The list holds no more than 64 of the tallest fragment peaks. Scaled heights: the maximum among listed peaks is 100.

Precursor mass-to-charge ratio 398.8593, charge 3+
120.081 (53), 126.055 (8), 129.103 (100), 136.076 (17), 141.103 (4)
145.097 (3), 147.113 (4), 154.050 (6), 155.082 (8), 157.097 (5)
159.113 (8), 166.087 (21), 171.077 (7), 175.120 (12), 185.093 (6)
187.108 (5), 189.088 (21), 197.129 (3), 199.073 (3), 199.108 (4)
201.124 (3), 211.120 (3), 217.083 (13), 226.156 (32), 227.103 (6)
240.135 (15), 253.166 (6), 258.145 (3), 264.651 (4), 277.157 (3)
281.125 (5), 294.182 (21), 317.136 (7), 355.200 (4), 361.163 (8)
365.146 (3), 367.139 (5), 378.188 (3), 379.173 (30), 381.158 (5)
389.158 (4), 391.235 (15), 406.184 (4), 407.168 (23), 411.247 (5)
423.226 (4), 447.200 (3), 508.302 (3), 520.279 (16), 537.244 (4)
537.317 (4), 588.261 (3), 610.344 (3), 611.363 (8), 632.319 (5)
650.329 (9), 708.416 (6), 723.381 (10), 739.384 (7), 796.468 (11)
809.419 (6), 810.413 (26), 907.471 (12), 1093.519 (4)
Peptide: SEKENSPEKF (99%)
Modified residues: none | Precursor mass error: -0.3 ppm | Explained intensity: 24% | Backbone bonds with an ion: 6 of 9 | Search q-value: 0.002 | Protein: SWI/SNF-related matrix-associated actin-dependent regulator of chromatin subfamily B member 1 (SMARCB1, Q12824) | Species: Homo sapiens | Precursor neutral mass: 1193.556 Da | Order not fixed by the main ion series: S1-E2, K3-N5
Ions assigned:
F immonium: 120.081
y_1: 166.087
a_2: 189.088
b_2-18: 199.073
b_2: 217.083
y_2-17: 277.157
y_2: 294.182
int(PEK): 355.200
y_3: 423.226
y_4: 520.279
b_5: 588.261

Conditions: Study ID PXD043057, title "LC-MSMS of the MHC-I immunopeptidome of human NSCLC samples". The sample analysed here came from Homo sapiens. Conditions of this sample: material: lung tumor tissue; clinical group: non-small cell lung carcinoma; extract: MHC class I immunoprecipitation (W6/32), eluted peptides. These peptides were analyzed without prior protease digestion. Note that the instrument was orbitrap.